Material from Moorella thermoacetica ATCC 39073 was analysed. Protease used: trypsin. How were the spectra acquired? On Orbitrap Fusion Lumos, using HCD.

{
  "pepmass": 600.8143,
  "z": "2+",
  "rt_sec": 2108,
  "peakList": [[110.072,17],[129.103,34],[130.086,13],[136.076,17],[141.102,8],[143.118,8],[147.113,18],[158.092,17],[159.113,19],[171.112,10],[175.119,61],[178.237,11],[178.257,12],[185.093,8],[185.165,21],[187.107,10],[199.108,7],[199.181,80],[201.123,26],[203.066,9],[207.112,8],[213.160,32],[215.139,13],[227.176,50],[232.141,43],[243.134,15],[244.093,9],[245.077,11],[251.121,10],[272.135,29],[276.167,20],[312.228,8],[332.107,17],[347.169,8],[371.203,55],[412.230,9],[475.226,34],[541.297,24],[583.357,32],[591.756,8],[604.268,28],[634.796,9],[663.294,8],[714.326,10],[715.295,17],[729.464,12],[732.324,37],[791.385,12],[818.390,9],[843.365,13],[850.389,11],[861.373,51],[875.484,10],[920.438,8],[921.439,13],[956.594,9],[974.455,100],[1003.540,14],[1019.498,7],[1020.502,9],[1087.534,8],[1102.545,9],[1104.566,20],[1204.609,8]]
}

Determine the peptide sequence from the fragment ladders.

A neutral mass of 1199.614 Da follows from the precursor at m/z 600.8143 with charge 2+.

y series, read from the C-terminus, beginning at water plus a proton (19.018):
y1 175.119: +156.101 = R
y2 232.141: +57.022 = G
y3 347.169: +115.028 = D
y? 475.226: +128.057 = possibly Q, or A + G (order not shown)
y? 604.268: +129.042 = E
y? 732.324: +128.056 = Q
y? 861.373: +129.049 = E
y? 974.455: +113.082 = L/I
y? 1087.534: +113.079 = L/I
How far from the last y ion to MH+? 113.09 = L/I

Result: LLLEQE<128.057>DGR, incomplete where a mass is shown. Each L may be isoleucine.

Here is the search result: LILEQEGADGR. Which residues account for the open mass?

- GA: calculated 128.059, observed 128.057
The peptide's calculated mass is 1199.615 Da.

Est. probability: 0.99
Peak assignments: y1 (175.119), y2 (232.141), y3 (347.169), y5 (475.226), y6 (604.268), y7 (732.324), y8 (861.373), y9 (974.455), y10 (1087.534), b2 (227.176), y1-NH3 (158.092), y7-NH3 (715.295), y8-H2O (843.365), a2 (199.181), int LE-CO (215.139), int LE (243.134), int GAD (244.093)
Another precursor seems to contribute: VSDEVTM(ox)VEKEEETR (3+, m/z 599.61): b2 (187.107), y2 (276.167), y5 (663.294), y6 (791.385), y7 (920.438), y8 (1019.498)